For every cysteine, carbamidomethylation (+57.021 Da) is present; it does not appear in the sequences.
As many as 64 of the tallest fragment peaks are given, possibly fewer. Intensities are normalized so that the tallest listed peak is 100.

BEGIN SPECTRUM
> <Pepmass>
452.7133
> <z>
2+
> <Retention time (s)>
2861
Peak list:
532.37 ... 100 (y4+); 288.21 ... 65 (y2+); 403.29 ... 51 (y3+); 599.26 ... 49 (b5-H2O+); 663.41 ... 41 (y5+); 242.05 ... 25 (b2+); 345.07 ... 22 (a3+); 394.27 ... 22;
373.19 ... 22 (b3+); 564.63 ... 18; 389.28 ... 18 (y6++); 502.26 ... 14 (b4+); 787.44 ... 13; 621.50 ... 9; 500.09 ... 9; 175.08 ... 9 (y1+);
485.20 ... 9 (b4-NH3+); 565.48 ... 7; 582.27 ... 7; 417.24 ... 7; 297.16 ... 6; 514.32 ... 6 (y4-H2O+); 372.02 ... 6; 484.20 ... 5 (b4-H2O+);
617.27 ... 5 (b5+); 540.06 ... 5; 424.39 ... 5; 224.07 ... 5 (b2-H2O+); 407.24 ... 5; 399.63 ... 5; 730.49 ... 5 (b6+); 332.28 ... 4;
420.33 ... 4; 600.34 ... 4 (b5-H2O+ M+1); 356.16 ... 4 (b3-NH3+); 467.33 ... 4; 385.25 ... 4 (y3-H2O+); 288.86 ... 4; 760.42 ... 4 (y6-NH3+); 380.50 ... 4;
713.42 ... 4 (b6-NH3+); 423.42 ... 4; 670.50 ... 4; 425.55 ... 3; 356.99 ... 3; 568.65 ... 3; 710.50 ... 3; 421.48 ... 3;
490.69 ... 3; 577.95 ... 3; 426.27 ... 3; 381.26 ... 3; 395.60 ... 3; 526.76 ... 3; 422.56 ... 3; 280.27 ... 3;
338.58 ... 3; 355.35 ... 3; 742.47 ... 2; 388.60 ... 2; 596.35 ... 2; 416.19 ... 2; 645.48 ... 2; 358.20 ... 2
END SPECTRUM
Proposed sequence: [Formyl]-VNMEDLR
Reliability: very likely
Lower-ranked matches: -
PTMs: formylation on the N-terminus
Elemental formula: C36H61N11O14S
Matched intensity: 69%
Backbone bonds with an ion: 6 of 6
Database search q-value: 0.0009
Neutral mass: 903.412 Da
Residues whose order the peaks leave open: none

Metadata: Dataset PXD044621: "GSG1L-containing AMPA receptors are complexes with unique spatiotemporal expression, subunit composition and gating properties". Sample from Rattus norvegicus. The study characterises AMPA receptor complexes containing the auxiliary subunit GSG1L in rat brain. GSG1L-containing complexes were affinity purified from solubilized brain membranes of wild-type rats with three anti-GSG1L antibodies, with GSG1L knockout brain as negative control, and co-purified proteins were quantified by LC-MS/MS. Affinity purification from solubilized rat brain membranes; SDS-PAGE, silver stain, lanes cut in two, in-gel trypsin digestion; nano-LC C18 reversed phase, Orbitrap Elite, positive ESI, CID top-10 data-dependent acquisition. Experimental condition: material: brain membranes; extract: affinity purified protein complexes, in-gel tryptic digest. The digestion used trypsin. Source instrument: LTQ Orbitrap Elite. Low-resolution MS/MS; allow 0.5 m/z on fragment masses.